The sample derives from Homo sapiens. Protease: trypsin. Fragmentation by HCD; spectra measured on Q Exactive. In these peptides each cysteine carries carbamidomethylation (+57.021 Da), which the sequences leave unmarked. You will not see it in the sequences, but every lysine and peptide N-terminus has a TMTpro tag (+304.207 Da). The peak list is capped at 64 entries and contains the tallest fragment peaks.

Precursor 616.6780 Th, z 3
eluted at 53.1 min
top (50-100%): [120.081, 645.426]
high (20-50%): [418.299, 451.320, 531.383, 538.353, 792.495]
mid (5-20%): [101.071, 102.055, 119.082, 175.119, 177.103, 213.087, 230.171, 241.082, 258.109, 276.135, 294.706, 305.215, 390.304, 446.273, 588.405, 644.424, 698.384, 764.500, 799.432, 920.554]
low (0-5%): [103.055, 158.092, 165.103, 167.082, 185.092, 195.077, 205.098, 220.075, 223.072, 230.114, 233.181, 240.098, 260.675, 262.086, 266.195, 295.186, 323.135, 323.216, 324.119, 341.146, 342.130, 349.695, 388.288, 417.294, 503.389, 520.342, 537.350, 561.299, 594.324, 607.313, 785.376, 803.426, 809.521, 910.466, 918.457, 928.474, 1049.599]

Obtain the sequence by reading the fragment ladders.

Precursor m/z = 616.6780, charge = 3+, neutral mass = 1847.012 Da.

Start at 19.018 (water plus a proton) and follow the y series from the C-terminus:
y1 451.320: +432.302 = K(+304.21)
y2 538.353: +87.033 = S
y3 698.384: +160.031 = C(+57.02)
y4 799.432: +101.048 = T
y5 928.474: +129.042 = E
How far from the last y ion to MH+? 919.55 = a gap (residues unknown)

b ions: N-terminus first, starting mass one proton (1.007):
b1 418.299: +417.292 = L/I with the terminal +304.21
b2 531.383: +113.084 = L/I
b3 588.405: +57.022 = G
b4 645.426: +57.021 = G
b5 792.495: +147.069 = F
b6 920.554: +128.059 = Q
b7 1049.599: +129.045 = E

Answer: the peptide is LLGGFQETCSK, with calculated mass 1847.011 Da. Caveat: nothing in these steps tells L from I.

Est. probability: 99%
Fragment assignments:
101.071: imm Q
102.055: imm E
120.081: imm F
177.103: internal GF-28
205.098: internal GF
230.114: internal QE-28
240.098: internal QE-18
258.109: internal QE
260.675: y2-18(2+)
262.086: internal TC
276.135: internal FQ
305.215: cleaved tag
349.695: y3(2+)
390.304: a1
418.299: b1
451.320: y1
503.389: a2
520.342: y2-18
531.383: b2
538.353: y2
588.405: b3
645.426: b4
698.384: y3
764.500: a5
792.495: b5
799.432: y4
910.466: y5-18
920.554: b6
928.474: y5
1049.599: b7